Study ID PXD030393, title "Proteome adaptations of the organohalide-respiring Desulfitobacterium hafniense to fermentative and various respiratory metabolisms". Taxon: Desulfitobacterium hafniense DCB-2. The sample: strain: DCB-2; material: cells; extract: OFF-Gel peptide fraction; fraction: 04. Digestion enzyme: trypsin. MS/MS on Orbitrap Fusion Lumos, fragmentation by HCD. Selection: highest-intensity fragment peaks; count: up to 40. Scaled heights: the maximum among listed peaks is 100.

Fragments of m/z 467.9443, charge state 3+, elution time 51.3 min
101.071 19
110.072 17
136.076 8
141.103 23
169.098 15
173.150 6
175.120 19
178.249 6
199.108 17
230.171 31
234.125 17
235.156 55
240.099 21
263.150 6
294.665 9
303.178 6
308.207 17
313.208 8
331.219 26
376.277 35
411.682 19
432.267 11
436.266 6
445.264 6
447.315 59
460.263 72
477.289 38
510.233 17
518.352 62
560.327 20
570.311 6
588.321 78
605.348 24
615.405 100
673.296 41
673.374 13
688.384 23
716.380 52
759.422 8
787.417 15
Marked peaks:
615.405  y4
588.321  b3
460.263  b2
518.352  y3
447.315  y2
716.380  b4
376.277  y1
230.171  tag ion
331.219  b1
688.384  a4
141.103  int(AP-CO)
560.327  a3
101.071  imm. Q
308.207  y4++
169.098  int(AP)
787.417  b5
432.267  a2
759.422  a5
570.311  b3-H2O
Ranked matches:
* [+229.1629]-TEQQAPAAK[+229.1629] (0.99)
Mods: a TMT 6/10/11-plex tag on the N-terminus and a TMT 6/10/11-plex tag on K9 | From protein: Uncharacterized protein (Dhaf_0246, B8G0P5) | Location: 5-13 | Stretches of unproven order: none